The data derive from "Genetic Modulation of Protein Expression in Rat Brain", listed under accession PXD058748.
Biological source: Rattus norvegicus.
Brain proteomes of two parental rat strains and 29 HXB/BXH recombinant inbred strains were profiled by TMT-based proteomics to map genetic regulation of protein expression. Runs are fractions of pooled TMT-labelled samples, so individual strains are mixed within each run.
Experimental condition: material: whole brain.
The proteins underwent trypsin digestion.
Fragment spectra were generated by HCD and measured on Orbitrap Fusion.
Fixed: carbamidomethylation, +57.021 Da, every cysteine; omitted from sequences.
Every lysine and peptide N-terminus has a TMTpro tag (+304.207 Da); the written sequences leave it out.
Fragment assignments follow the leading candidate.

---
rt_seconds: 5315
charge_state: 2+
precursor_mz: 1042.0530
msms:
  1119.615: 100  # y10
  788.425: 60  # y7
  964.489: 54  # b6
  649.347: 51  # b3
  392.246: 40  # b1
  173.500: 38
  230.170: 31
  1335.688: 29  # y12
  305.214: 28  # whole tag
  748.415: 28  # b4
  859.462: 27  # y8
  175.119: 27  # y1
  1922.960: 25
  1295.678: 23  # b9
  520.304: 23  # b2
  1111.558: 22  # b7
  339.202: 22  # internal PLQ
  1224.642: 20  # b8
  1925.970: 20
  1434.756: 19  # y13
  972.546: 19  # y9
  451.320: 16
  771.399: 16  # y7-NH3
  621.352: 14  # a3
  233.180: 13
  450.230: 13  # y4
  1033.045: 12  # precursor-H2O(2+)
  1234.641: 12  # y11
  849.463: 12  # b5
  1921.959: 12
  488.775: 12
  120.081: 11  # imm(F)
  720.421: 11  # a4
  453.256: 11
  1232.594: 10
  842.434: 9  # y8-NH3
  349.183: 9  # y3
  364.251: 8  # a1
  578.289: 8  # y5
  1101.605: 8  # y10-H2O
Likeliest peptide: SQEVTDFLAPLQTSSR
Match probability: 0.99
Share of listed intensity explained: 80%; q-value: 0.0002; Protein: Protein piccolo (Pclo, Q9JKS6); Observed mass: 2082.091 Da; Order not fixed by the main ion series: P10-L11